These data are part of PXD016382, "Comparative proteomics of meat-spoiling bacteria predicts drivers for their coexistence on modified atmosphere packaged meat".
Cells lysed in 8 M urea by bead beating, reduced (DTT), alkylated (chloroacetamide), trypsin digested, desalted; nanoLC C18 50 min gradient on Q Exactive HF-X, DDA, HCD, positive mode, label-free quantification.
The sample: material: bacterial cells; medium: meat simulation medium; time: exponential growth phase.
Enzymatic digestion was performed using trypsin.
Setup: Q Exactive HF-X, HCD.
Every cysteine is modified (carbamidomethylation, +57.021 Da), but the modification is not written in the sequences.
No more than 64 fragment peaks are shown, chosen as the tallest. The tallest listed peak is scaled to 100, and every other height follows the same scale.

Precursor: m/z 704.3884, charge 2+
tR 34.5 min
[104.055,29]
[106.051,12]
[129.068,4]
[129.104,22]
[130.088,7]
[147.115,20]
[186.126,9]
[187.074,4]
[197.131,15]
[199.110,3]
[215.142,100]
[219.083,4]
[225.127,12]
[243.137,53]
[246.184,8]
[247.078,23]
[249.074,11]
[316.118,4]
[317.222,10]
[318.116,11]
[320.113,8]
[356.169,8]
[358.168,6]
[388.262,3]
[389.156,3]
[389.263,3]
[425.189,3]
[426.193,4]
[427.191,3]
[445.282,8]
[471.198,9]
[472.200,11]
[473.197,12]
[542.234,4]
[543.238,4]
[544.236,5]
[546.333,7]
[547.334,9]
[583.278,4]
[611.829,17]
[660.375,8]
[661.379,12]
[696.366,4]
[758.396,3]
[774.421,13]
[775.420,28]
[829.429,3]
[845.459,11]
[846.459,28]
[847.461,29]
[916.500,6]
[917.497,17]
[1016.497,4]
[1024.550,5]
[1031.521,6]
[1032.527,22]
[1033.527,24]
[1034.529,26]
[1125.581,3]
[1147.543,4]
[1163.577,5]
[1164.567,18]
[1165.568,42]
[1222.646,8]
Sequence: GKPTTNLSIGYEK
Confidence: probable
Formula: C62H102N16O21
Precursor error: +15.4 ppm
Backbone bonds with an ion: 4 of 12
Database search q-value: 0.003
Order not fixed by the main ion series: G1-K2, P3-T4, T5-L7, S8-E12
What each peak is: 129.104 y_1-H2O, 130.088 y_1-NH3, 147.115 y_1, 186.126 b_2, 611.829 y_11++, 696.366 y_6, 1024.550 y_9, 1222.646 y_11
Apparently also in the isolation window: EIMDAANNTGAAVK (2+, m/z 702.85): 243.137 b_2, 246.184 y_2, 317.222 y_3, 388.262 y_4, 445.282 y_5, 546.333 y_6, 660.375 y_7, 774.421 y_8, 845.459 y_9, 916.500 y_10, 1031.521 y_11